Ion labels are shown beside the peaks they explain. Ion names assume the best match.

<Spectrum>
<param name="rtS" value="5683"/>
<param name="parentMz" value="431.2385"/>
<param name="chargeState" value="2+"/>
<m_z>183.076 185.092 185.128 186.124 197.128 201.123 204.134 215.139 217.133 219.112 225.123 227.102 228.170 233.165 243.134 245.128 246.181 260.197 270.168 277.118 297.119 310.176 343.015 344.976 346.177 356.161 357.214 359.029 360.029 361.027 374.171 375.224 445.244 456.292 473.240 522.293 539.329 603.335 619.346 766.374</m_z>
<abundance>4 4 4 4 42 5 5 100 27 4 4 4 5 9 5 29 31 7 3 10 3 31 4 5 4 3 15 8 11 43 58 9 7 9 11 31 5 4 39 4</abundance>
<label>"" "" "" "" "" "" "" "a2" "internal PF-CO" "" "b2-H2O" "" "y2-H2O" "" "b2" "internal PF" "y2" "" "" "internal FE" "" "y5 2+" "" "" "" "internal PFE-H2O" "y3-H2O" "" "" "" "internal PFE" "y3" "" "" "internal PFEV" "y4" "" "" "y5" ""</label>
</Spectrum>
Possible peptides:
#1 EIPFEVK (probable, 95%)
Molecular formula: C41H64N8O12; Intensity explained: 67%; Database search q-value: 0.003; Organism: Chlorobaculum tepidum; Observed mass: 860.462 Da; Order not fixed by the main ion series: E1-I2, V6-K7

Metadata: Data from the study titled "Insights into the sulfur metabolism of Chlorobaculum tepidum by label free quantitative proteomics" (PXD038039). Sample origin: Chlorobaculum tepidum TLS. Recorded for this sample: material: whole cell lysate; time: 40 hours post incubation. Proteolysis was carried out with trypsin. The method of fragmentation was HCD.